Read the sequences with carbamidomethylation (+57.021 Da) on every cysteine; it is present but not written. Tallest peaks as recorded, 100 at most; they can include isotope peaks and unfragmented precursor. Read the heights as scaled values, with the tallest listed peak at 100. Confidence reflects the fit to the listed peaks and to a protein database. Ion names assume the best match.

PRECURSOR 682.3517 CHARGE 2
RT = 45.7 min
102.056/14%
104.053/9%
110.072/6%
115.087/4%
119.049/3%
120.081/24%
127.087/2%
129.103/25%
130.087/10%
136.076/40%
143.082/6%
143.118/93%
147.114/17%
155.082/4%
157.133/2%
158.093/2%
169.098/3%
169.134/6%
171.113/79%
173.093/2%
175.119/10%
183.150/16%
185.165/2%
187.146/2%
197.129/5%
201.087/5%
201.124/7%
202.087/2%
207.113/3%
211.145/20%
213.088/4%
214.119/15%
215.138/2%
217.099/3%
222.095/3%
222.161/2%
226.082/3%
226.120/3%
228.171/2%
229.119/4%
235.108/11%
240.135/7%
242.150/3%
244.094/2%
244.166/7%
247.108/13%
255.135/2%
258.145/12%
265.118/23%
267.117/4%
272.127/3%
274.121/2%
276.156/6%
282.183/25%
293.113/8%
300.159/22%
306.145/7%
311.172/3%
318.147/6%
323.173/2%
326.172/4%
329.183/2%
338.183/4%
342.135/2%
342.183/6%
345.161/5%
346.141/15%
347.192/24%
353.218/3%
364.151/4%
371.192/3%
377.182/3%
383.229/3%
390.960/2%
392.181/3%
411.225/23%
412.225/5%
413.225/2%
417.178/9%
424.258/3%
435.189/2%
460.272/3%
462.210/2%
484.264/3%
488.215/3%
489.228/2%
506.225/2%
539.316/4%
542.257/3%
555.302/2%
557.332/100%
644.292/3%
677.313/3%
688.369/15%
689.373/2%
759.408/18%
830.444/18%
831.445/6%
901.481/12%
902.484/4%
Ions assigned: 102.06: immonium E | 104.05: immonium M | 115.09: int(AA-CO) | 129.10: y1-H2O | 130.09: y1-NH3 | 136.08: immonium Y | 143.08: int(AA) | 143.12: a2 | 147.11: y1 | 171.11: b2 | 173.09: int(AE-CO) | 183.15: int(PL-CO) | 201.09: int(AE) | 201.12: int(VE-CO) | 207.11: int(YA-CO) | 211.15: int(PL) | 214.12: int(AAA) | 229.12: int(VE) | 235.11: int(YA) | 258.15: y2-H2O | 265.12: int(EY-CO) | 274.12: int(AAM) | 276.16: y2 | 282.18: int(PLA) | 293.11: int(EY) | 300.16: b3 | 306.15: int(YAA) | 329.18: y3-H2O | 342.18: int(MPL) | 345.16: int(AAAM) | 346.14: int(EYA-H2O) | 347.19: y3 | 364.15: int(EYA) | 377.18: int(YAAA) | 392.18: int(VEY) | 411.23: int(PLAE) | 412.23: int(PLAE) iso1 | 413.23: int(AMPL) | 435.19: int(EYAA) | 460.27: y4 | 539.32: y5-H2O | 557.33: y5 | 688.37: y6 | 689.37: y6 iso1 | 759.41: y7 | 830.44: y8 | 831.45: y8 iso1 | 901.48: y9 | 902.48: y9 iso1
Plausible peptides:
1) AVEYAAAMPLAEK (near certain)
Modifications: none | Molecular formula: C61H98N14O19S | Calculated mass: 1362.6853 Da | Mass error: +2.6 ppm | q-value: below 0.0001 | Order taken from the database: A1-V2

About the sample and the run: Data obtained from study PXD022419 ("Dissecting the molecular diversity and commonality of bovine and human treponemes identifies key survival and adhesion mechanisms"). Comparative genomics of bovine digital dermatitis treponemes, human treponemes and a bovine gastrointestinal treponeme, supported by shotgun proteomics of the sequenced strains grown in routine culture. Proteomes were used to confirm expression of genes unique to bovine strains, such as the phosphate utilisation cluster and the mannuronic acid sugar pathway. Sample details: material: cell pellet. The peptides result from digestion with trypsin. MS/MS acquired on Q Exactive.